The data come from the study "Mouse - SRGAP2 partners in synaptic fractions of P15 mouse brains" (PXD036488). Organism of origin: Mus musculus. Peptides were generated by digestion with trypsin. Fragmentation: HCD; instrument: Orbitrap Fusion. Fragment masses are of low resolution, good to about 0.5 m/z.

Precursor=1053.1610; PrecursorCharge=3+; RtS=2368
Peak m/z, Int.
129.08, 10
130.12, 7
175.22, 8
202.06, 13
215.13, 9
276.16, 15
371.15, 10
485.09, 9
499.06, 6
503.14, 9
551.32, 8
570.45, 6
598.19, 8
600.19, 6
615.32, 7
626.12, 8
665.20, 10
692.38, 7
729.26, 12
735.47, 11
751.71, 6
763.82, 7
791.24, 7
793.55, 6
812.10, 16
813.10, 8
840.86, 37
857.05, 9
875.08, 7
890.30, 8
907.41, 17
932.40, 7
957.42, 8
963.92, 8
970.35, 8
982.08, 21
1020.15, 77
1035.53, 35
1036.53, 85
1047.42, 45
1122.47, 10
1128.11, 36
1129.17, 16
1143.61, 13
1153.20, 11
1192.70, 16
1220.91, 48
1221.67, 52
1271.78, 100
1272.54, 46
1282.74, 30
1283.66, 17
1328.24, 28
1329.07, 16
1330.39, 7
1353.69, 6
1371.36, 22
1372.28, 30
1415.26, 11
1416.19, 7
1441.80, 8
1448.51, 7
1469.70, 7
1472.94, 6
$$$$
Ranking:
- VDNSSLTGESEPQTRSPEFTHENPLETR - near certain
Molecular formula: C131H205N39O52 | Backbone bonds with an ion: 16 of 27 | Protein: Sodium/potassium-transporting ATPase subunit alpha-2 (Atp1a2, Q6PIE5) | Residues: 211-238 | Measured neutral mass: 3156.461 Da
Assignments:
m/z 175.22: y1
m/z 276.16: y2
m/z 615.32: y5
m/z 729.26: y6
m/z 1469.70: y12
m/z 735.47: y12 2+
m/z 857.05: y14 2+
m/z 907.41: y15 2+
m/z 1020.15: y17 2+
m/z 1128.11: y19 2+
m/z 1192.70: y20 2+
m/z 1220.91: y21 2+
m/z 1271.78: y22 2+
m/z 1328.24: y23 2+
m/z 1371.36: y24 2+
m/z 1415.26: y25 2+
m/z 982.08: y26 3+
m/z 215.13: b2
m/z 503.14: b5
m/z 1441.80: b26 2+
m/z 485.09: b5-H2O
m/z 1047.42: parent-H2O 3+